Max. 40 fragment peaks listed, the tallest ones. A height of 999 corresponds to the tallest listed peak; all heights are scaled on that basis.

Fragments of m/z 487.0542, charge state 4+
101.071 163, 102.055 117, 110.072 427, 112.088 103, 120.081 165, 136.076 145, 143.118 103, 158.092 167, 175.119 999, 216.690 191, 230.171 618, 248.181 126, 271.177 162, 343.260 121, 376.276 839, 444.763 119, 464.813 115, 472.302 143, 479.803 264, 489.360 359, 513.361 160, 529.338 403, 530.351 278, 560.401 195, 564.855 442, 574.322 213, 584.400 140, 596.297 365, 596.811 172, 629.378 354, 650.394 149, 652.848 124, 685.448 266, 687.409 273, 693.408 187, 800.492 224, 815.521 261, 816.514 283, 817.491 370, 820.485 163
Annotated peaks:
y1	376.276
y2	489.360
y3	560.401
y5	817.491
b4^2+	479.803
b5^2+	529.338
b6^2+	564.855
b7^2+	629.378
b8^2+	693.408
Imm-Q	101.071
Imm-E	102.055
whole tag	230.171
Match: [TMT6plex]-K[TMT6plex]EELVAEQALK[TMT6plex]
ID confidence: weak, 50%
Could also be: [TMT6plex]-K[TMT6plex]EELVAEQAIK[TMT6plex] [weak, 50%]
Observed mass: 1944.188 Da

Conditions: In terms of species, the sample is from Rattus norvegicus. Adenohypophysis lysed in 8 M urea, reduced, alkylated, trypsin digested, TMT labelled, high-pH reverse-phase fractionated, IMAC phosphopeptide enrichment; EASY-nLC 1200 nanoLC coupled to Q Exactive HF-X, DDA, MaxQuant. The sample: material: adenohypophysis; multiplexed conditions: negative control and GnRH (gonadorelin) treated. Enzyme used for proteolysis: trypsin. Fragmentation was done with HCD.